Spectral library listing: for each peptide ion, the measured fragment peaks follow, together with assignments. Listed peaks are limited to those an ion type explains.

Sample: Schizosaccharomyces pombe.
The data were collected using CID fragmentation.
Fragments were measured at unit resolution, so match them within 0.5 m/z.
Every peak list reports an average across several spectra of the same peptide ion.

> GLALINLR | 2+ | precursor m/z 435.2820
157.10[2.2] (y1-H2O+); 171.10[8.0] (b2+); 175.00[6.7] (y1+); 242.10[15.2] (b3+); 288.30[6.4] (y2+); 327.30[14.2] (a4+);
350.40[8.0] (y6++); 355.20[25.3] (b4+); 402.30[44.7] (y3+); 403.10[2.7] (y3+ isotope); 468.30[18.4] (b5+); 515.30[100.0] (y4+);
516.40[10.8] (y4+ isotope); 582.30[2.6] (b6+); 628.50[34.8] (y5+); 629.40[4.9] (y5+ isotope); 695.50[2.3] (b7+); 699.40[54.1] (y6+);
700.40[5.2] (y6+ isotope)
Match confidence: 0.99

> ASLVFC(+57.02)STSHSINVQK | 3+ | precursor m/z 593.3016
272.20[3.3] (b3+); 371.30[7.8] (b4+); 488.30[3.6] (y4+); 518.30[2.3] (b5+); 540.70[23.1] (y14+++); 584.40[15.7] (y5-NH3+);
585.30[3.6] (y5-NH3+ isotope); 630.70[14.4] (y11++); 688.40[2.3] (y6+); 704.30[100.0] (y12++); 753.80[53.2] (y13++); 810.60[26.1] (y14++)
Match confidence: 0.99

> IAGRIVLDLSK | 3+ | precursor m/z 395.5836
157.10[2.2] (a2+); 185.10[2.7] (b2+); 347.30[3.2] (y3+); 462.30[2.4] (y4+); 501.00[75.8] (y9++); 536.50[100.0] (y10++);
575.40[3.1] (y5+); 610.50[1.1] (b6+)
Match confidence: 0.99